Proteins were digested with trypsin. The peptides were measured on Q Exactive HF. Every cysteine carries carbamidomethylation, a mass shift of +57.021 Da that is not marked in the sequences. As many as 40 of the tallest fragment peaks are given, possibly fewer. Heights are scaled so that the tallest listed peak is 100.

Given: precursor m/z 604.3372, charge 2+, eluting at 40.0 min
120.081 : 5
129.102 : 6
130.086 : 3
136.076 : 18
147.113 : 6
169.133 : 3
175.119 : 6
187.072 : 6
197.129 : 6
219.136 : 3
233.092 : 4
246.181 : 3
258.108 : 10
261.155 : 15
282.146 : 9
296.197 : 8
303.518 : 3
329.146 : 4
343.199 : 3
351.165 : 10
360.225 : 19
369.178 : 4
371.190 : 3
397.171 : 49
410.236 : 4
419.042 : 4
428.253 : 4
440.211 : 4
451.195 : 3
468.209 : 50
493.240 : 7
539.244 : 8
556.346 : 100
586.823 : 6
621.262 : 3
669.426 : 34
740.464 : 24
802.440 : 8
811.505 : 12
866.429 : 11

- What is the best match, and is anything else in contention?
  * [Gln->pyro-Glu]-QVADAALPVVNK (prob. 99%)

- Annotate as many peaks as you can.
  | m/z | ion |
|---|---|
| 129.102 | y1-H2O |
| 130.086 | y1-NH3 |
| 147.113 | y1 |
| 169.133 | PV-CO internal |
| 187.072 | AD internal |
| 197.129 | PV internal |
| 258.108 | ADA internal |
| 261.155 | y2 |
| 282.146 | b3 |
| 296.197 | PVV internal |
| 329.146 | ADAA internal |
| 343.199 | y3-NH3 |
| 360.225 | y3 |
| 369.178 | a4 |
| 371.190 | DAAL internal |
| 397.171 | b4 |
| 410.236 | PVVN internal |
| 440.211 | a5 |
| 468.209 | b5 |
| 539.244 | b6 |
| 556.346 | y5 |
| 669.426 | y6 |
| 740.464 | y7 |
| 811.505 | y8 |

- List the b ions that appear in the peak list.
  b3, b4, b5 and b6.

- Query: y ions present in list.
  y1, y2, y3, y5, y6, y7 and y8.